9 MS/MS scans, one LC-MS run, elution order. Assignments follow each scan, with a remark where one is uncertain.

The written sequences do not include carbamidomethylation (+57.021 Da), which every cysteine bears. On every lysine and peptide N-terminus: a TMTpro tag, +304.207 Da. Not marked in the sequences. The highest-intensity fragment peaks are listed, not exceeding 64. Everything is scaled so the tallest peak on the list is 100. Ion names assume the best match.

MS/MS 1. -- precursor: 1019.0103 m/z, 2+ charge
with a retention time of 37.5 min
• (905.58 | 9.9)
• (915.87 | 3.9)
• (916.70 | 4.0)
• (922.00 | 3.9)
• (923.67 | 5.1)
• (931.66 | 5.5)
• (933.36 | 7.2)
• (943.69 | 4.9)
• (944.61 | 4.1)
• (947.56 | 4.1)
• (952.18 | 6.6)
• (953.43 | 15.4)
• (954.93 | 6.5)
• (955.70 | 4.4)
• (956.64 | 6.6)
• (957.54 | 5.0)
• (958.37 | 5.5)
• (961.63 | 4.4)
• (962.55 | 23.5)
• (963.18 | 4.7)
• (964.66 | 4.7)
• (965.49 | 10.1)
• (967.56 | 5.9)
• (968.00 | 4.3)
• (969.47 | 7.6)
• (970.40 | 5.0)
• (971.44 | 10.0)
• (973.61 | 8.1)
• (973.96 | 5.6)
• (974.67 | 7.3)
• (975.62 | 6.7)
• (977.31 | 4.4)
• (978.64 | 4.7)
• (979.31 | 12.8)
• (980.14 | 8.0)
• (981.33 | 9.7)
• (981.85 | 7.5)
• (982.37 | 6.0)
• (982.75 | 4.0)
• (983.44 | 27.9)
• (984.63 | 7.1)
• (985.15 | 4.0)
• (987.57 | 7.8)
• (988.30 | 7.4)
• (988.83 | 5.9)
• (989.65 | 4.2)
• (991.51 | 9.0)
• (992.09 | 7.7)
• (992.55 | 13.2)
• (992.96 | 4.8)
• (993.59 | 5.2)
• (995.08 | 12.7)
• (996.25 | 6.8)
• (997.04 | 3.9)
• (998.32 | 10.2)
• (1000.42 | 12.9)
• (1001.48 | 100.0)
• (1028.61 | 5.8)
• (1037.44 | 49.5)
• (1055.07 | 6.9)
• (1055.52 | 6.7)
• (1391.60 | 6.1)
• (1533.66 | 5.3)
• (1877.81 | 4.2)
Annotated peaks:
933.36  y10
905.58  b8
Likeliest peptide: TVAAGGSGQAGGACGTSPAR 0.60
Measured neutral mass: 2036.006 Da

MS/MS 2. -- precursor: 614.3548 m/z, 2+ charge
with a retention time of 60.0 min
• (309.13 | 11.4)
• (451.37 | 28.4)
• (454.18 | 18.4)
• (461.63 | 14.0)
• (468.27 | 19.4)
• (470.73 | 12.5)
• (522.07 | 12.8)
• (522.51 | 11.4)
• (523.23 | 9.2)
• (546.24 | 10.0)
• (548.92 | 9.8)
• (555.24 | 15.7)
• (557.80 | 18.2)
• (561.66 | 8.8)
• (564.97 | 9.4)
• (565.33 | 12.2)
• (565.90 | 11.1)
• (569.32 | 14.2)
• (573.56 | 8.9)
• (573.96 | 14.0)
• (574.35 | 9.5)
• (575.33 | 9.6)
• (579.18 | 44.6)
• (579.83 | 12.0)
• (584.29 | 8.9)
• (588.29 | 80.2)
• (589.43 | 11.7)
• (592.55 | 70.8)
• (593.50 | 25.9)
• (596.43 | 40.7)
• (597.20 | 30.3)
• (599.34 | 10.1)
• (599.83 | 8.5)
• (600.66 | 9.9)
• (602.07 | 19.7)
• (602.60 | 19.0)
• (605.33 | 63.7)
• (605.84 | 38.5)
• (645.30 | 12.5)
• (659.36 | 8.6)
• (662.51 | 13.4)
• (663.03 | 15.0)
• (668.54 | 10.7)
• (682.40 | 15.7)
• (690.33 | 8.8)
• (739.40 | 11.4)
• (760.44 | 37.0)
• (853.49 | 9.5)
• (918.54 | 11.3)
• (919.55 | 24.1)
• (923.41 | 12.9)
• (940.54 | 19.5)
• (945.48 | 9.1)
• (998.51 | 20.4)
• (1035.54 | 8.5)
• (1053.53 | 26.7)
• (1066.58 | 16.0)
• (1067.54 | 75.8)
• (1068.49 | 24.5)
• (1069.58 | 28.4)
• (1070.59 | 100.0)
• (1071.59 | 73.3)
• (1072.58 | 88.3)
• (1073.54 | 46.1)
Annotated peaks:
546.24  y5
659.36  y6
760.44  y7
468.27  b1
569.32  b2
682.40  b3
739.40  b4
853.49  b5
940.54  b6
1053.53  b7
923.41  b6-NH3
1035.54  b7-H2O
605.33  parent-H2O 2+
Likeliest peptide: YTLGNSLR 0.90
Modified residues: only the fixed ones
Measured neutral mass: 1226.695 Da

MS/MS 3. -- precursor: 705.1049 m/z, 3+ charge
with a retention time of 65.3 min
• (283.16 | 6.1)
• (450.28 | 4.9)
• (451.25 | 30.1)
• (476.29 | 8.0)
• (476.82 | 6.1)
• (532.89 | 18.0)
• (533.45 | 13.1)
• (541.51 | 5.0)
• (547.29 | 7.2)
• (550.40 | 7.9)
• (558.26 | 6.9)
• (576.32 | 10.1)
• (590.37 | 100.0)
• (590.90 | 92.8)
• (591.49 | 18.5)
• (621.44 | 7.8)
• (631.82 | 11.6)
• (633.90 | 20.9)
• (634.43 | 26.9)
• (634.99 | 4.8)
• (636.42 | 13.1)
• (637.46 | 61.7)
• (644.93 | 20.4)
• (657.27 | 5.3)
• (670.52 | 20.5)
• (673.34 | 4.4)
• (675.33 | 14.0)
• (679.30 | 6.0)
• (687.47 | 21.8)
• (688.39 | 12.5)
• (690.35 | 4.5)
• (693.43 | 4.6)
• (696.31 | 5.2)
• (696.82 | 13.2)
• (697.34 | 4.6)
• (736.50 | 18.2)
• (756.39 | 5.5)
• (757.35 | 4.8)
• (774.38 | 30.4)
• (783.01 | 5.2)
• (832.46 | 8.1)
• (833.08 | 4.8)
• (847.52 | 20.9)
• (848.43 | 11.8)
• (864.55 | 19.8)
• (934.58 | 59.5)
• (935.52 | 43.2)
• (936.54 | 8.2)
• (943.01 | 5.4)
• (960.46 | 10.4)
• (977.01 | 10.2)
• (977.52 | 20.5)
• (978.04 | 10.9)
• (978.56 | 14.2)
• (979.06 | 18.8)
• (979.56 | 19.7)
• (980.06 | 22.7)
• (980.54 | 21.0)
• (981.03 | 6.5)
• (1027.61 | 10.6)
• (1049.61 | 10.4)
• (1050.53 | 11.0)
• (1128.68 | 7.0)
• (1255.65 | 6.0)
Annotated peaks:
451.25  y1
550.40  y2
621.44  y3
847.52  y5
934.58  y6
1049.61  y7
476.29  b3 2+
532.89  b4 2+
590.37  b5 2+
633.90  b6 2+
832.46  b10 2+ or b2-H2O
848.43  y5 M+1
935.52  y6 M+1
Likeliest peptide: KITIN[Deamidated]SPEAVK 0.98
Modified residues: deamidation on N5
Measured neutral mass: 2112.293 Da

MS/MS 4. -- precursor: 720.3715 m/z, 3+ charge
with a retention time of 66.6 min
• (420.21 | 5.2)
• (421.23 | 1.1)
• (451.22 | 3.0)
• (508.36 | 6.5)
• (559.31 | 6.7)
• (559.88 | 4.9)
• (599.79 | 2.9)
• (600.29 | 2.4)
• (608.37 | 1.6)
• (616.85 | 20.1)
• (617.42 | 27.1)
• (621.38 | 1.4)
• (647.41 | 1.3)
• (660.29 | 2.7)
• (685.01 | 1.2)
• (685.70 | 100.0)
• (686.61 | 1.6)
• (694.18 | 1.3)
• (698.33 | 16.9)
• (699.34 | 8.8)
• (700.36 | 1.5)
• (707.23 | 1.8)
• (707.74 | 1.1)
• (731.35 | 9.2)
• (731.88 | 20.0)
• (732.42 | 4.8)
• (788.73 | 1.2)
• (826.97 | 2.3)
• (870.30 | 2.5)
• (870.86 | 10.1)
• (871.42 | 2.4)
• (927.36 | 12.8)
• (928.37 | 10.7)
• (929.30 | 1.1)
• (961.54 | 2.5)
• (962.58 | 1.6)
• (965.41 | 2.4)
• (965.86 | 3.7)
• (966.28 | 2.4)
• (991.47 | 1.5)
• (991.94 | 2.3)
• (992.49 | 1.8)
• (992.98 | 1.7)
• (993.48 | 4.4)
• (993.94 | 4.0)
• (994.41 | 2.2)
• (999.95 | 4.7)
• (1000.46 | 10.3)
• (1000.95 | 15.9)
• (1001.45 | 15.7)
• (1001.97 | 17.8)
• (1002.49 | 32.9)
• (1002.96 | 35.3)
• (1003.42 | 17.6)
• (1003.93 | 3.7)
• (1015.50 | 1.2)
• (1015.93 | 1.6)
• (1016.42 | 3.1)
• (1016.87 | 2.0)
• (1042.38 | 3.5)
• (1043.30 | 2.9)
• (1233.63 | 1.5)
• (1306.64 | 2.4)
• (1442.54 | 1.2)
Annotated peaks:
451.22  y1
508.36  y2
961.54  y6
559.31  y7 2+
616.85  y8 2+
731.88  y11 2+
870.86  y13 2+
420.21  b1
698.33  b3
927.36  b6
1042.38  b7
599.79  b8 2+
421.23  b1 M+1
699.34  b3 M+1
962.58  y6 M+1
1043.30  b7 M+1
Likeliest peptide: DYDGGDDRGWPIGK 0.90
Modified residues: only the fixed ones
Measured neutral mass: 2158.093 Da

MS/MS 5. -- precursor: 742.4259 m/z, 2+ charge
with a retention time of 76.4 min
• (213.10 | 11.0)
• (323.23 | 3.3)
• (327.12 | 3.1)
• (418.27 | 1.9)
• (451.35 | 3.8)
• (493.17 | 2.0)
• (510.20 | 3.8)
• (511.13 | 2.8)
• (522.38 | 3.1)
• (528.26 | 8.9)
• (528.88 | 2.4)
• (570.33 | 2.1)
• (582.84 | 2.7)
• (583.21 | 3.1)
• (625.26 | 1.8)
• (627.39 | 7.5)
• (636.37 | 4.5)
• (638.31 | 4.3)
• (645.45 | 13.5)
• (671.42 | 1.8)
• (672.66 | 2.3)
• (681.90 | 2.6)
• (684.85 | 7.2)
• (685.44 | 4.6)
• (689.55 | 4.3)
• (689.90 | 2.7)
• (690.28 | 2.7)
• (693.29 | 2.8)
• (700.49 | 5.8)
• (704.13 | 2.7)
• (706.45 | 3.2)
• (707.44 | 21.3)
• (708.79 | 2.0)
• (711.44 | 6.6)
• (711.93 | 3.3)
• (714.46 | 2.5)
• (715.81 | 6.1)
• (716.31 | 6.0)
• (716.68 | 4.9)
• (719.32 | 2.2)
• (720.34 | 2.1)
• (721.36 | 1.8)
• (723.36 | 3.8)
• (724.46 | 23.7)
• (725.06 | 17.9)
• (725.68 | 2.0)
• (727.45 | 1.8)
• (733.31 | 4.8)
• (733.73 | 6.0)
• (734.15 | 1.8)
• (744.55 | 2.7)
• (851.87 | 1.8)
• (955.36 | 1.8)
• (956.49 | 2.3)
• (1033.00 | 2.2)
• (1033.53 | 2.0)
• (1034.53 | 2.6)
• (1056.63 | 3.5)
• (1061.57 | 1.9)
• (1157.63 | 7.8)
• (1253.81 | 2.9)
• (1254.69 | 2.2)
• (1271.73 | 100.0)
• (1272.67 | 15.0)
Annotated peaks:
213.10  y2
327.12  y3
418.27  b1
645.45  b3
744.55  b4
1056.63  b8
1157.63  b9
1271.73  b10
625.26  y7-H2O
723.36  y8-NH3
627.39  b3-H2O
727.45  b4-NH3
1253.81  b10-H2O
1272.67  b10 M+1
Likeliest peptide: LLNVPGGTTNPP 0.99
Modified residues: only the fixed ones
Measured neutral mass: 1482.837 Da

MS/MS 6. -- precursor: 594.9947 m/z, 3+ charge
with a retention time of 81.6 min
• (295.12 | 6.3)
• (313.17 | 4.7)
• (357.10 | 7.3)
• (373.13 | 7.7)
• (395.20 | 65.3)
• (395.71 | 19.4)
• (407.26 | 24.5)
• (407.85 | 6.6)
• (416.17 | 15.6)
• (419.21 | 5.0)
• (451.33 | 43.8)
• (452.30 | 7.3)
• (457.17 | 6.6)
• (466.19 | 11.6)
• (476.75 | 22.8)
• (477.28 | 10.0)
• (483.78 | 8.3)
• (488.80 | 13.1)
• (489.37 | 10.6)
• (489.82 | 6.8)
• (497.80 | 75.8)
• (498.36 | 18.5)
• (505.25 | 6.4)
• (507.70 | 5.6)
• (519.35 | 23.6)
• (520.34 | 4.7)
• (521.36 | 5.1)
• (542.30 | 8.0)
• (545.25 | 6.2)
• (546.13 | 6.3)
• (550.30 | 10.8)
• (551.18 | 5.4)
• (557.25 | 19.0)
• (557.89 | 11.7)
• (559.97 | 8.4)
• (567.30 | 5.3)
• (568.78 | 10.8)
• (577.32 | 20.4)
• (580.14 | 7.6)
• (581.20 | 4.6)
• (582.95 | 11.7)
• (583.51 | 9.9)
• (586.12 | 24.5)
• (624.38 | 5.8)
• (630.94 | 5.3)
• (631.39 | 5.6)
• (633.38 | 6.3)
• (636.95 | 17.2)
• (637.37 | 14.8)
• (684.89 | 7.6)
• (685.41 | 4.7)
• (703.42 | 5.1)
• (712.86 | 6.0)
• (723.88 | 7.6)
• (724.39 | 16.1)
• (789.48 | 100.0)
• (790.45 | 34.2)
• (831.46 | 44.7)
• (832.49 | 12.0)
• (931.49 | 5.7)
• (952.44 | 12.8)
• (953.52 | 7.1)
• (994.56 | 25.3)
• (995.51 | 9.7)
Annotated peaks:
577.32  y5
789.48  y7
395.20  y7 2+
952.44  y8
476.75  y8 2+
519.35  b2
703.42  b4
831.46  b5
994.56  b6
497.80  b6 2+
712.86  b10 2+
685.41  b4-H2O
488.80  b6-H2O 2+
520.34  b2 M+1
790.45  y7 M+1
832.49  b5 M+1
953.52  y8 M+1
995.51  b6 M+1
Likeliest peptide: LTPSQYPDFAALR 0.85
Modified residues: only the fixed ones
Measured neutral mass: 1781.962 Da

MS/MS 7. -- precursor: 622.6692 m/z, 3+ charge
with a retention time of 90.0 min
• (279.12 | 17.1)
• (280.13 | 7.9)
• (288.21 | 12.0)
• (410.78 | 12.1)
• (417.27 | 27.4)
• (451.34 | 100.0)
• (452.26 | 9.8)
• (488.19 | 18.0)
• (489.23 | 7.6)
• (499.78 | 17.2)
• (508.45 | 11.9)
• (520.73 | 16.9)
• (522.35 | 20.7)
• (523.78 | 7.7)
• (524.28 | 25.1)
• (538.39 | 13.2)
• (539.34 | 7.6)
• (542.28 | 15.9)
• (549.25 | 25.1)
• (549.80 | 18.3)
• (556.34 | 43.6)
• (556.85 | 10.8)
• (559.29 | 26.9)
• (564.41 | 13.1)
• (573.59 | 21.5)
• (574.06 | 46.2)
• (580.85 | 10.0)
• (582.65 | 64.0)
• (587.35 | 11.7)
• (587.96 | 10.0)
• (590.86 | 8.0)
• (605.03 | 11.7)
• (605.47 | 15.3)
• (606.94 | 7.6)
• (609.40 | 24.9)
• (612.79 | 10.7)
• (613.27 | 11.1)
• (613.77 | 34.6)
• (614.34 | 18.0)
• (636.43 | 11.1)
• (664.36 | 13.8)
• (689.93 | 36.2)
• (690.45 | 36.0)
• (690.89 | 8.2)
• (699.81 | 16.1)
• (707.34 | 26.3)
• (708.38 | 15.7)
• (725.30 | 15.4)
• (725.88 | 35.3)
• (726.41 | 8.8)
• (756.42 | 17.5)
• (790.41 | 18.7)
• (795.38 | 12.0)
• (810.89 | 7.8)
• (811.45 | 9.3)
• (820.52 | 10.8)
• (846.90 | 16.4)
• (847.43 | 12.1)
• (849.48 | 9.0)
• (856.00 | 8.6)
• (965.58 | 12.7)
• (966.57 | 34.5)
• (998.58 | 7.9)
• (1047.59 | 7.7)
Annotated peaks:
288.21  y2
417.27  y3
488.19  y4
559.29  y5
523.78  y9 2+
636.43  b3
707.34  b4
820.52  b5
689.93  b10 2+
725.88  b11 2+
542.28  y5-NH3
606.94  y11-H2O 2+
489.23  y4 M+1
708.38  b4 M+1
Likeliest peptide: LFAALDDEQAAELR 0.90
Modified residues: only the fixed ones
Measured neutral mass: 1864.986 Da

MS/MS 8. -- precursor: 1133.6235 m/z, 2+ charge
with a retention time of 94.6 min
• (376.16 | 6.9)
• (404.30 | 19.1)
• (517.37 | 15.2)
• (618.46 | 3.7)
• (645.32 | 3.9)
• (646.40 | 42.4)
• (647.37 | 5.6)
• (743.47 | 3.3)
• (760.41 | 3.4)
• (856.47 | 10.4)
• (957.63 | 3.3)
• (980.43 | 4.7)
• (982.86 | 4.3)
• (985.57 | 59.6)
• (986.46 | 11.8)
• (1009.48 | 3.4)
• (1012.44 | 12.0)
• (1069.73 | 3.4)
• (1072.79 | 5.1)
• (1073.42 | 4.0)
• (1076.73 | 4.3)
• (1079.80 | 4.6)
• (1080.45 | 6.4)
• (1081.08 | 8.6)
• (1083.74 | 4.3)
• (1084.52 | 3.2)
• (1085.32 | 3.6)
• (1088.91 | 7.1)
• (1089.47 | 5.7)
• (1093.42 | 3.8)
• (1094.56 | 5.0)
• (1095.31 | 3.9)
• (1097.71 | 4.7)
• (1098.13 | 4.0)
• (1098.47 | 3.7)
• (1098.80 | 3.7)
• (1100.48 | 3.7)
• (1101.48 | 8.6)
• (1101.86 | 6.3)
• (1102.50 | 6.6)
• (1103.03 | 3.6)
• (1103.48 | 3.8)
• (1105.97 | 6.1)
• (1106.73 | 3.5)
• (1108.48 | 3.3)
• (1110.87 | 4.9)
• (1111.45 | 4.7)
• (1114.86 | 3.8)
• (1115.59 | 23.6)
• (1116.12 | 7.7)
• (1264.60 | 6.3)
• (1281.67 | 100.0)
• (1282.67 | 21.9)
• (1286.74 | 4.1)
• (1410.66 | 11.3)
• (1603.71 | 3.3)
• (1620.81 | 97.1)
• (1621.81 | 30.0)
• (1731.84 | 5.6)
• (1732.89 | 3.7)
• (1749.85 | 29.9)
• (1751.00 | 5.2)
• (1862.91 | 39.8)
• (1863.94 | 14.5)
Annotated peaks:
760.41  y7
980.43  y9
1281.67  y12
1410.66  y13
1620.81  y15
1749.85  y16
1862.91  y17
404.30  b1
517.37  b2
646.40  b3
743.47  b4
856.47  b5
985.57  b6
1286.74  b9
1264.60  y12-NH3
1603.71  y15-NH3
1731.84  y16-H2O
618.46  a3
957.63  a6
647.37  b3 M+1
986.46  b6 M+1
1282.67  y12 M+1
1621.81  y15 M+1
1751.00  y16 M+1
1863.94  y17 M+1
Likeliest peptide: VIEPLEPGFGYTLGNSLR 0.90
Modified residues: only the fixed ones
Measured neutral mass: 2265.232 Da

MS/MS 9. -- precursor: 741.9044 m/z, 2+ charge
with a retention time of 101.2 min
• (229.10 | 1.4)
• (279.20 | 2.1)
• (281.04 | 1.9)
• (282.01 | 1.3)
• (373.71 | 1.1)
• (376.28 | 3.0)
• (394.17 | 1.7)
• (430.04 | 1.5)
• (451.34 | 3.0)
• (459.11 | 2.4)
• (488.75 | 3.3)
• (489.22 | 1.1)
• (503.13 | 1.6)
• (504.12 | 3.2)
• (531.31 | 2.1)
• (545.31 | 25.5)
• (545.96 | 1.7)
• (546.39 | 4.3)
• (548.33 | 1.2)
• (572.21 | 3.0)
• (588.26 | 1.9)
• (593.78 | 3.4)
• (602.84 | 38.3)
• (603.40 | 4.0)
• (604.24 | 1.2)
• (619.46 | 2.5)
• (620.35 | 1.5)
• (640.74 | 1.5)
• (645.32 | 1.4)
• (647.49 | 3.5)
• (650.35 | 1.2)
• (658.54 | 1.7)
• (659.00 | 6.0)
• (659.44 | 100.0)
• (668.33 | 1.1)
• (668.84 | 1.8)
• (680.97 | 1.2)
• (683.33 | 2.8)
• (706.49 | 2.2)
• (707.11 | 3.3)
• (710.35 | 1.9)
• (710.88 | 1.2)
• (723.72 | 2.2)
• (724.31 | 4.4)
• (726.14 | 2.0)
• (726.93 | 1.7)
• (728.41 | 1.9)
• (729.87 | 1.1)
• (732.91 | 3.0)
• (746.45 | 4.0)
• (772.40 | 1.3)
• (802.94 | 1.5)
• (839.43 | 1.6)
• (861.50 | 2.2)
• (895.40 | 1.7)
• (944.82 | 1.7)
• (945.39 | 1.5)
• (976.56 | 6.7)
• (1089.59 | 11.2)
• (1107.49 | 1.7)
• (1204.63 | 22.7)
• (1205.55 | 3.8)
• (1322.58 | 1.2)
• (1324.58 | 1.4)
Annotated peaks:
279.20  y2
376.28  b1
546.39  b3
647.49  b4
746.45  b5
861.50  b6
976.56  b7
1089.59  b8
1204.63  b9
619.46  a4
545.31  y10-H2O 2+ or b8 2+
732.91  parent-H2O 2+
1205.55  b9 M+1
Likeliest peptide: AGLTVDDIDLF 0.99
Modified residues: only the fixed ones
Measured neutral mass: 1481.794 Da

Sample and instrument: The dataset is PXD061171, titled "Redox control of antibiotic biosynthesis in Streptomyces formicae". The analysed material came from Streptomyces formicae. The digesting enzyme was trypsin. These are CID spectra acquired on Orbitrap Eclipse. Expect fragment mass errors of up to 0.5 m/z.